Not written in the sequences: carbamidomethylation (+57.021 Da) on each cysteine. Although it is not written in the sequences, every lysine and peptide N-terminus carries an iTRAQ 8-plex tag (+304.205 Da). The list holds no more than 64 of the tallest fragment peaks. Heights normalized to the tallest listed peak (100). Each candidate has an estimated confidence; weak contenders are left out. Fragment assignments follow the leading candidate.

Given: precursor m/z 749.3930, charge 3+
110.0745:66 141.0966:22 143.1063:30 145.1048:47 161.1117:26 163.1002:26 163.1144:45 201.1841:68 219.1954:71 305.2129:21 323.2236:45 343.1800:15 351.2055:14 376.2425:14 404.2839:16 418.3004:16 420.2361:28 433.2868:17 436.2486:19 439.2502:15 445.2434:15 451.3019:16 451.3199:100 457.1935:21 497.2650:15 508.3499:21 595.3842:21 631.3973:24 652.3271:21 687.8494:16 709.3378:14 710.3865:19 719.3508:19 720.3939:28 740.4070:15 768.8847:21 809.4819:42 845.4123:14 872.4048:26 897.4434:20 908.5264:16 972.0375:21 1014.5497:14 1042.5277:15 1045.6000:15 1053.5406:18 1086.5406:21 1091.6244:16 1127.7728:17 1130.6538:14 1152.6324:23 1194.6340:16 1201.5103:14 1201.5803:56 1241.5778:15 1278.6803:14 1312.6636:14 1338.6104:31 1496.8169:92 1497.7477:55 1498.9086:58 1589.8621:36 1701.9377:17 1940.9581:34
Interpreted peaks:
- whole tag, 305.21
- b1, 436.25
- y1, 451.32
- b3, 652.33
- b4, 709.34
- y4, 710.39
- b10²⁺, 719.35
- b11²⁺, 768.88
- y5, 809.48
- b5, 872.40
- y14-NH3²⁺, 897.44
- y6, 908.53
- y7, 1045.60
- b7, 1086.54
- b8, 1201.58
- b9, 1338.61
Top candidate: MSEGYTIDHVVDSGK 99%
Calculated monoisotopic mass: 2245.1510 Da
Precursor mass error: +2.7 ppm
Explained intensity: 26%
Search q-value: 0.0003

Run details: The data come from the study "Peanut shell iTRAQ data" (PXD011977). The sample analysed here came from Arachis hypogaea. Proteomic identification and quantitation of peanut shells under different treatment conditions. Samples were iTRAQ-labelled, pooled into two multiplexed sets, and each set was separated into high-pH reversed-phase fractions analysed by LC-MS/MS. The sample: run type: fraction series; material: shell; extract: high-pH reversed-phase peptide fraction; itraq channels: mixed treatment conditions. The digest was prepared with trypsin. Tandem mass spectra were obtained on TripleTOF 5600.